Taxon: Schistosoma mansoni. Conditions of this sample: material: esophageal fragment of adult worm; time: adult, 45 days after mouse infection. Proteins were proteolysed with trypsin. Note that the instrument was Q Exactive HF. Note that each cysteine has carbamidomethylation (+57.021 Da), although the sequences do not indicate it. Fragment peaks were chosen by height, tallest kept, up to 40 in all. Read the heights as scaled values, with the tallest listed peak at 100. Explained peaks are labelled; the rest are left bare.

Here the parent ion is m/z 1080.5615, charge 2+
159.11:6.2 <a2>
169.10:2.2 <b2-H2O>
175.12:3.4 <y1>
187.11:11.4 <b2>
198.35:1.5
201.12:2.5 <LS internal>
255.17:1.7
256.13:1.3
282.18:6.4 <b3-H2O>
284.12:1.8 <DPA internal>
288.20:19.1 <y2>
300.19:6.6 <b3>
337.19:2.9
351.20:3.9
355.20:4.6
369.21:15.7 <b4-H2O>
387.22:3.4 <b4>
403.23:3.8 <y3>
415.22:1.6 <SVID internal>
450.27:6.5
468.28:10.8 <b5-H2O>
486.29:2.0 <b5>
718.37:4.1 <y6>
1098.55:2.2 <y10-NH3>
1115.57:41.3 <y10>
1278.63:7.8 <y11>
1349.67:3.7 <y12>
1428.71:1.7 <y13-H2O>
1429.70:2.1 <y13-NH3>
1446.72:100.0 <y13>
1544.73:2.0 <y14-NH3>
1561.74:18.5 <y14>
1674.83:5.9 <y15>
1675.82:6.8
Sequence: SVLSVIDPAYPNSVSLDDIR (0.99)
Mods: none
Chemical formula: C95H154N24O33
Calculated monoisotopic mass: 2159.1110 Da
Matched intensity: 91%
Bonds covered: 13 of 19
Neutral mass: 2159.108 Da
Order not fixed by the main ion series: S1-V2, P11-V14, S15-D17